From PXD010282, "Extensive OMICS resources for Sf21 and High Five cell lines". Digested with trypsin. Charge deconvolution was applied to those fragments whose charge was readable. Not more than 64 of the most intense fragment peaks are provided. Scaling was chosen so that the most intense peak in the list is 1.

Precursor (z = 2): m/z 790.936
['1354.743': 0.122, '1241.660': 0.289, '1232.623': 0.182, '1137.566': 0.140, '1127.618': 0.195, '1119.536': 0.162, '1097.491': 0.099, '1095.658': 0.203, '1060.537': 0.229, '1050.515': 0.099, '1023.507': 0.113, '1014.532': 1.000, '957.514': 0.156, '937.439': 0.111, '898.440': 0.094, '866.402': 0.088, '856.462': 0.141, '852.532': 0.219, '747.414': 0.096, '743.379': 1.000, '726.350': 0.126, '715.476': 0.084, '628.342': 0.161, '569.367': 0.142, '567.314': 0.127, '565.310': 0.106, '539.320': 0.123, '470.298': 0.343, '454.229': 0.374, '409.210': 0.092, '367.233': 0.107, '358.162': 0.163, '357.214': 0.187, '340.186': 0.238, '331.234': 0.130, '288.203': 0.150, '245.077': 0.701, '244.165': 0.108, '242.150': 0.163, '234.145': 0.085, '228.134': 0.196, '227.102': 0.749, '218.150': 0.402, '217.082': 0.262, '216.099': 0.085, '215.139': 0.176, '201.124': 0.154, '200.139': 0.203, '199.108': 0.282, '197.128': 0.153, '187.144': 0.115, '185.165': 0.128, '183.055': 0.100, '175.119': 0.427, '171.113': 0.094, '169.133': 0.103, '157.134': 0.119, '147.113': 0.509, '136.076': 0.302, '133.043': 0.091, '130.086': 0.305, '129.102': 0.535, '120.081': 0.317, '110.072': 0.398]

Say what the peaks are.
mz,ion
147.113,y1
218.150,y2
331.234,y3
715.476,y7
852.532,y8
1095.658,y11
245.077,b2
358.162,b3
866.402,b8
937.439,b9
1050.515,b10
1137.566,b11
129.102,y1-18
130.086,y1-17
200.139,y2-18
201.124,y2-17
539.320,y11-18^2
1119.536,b11-18
1232.623,b12-18
217.082,a2
110.072,imm H

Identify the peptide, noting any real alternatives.
DELQSGVHALSIIAK
How sure: 99%

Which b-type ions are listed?
b2, b3, b8, b9, b10 and b11.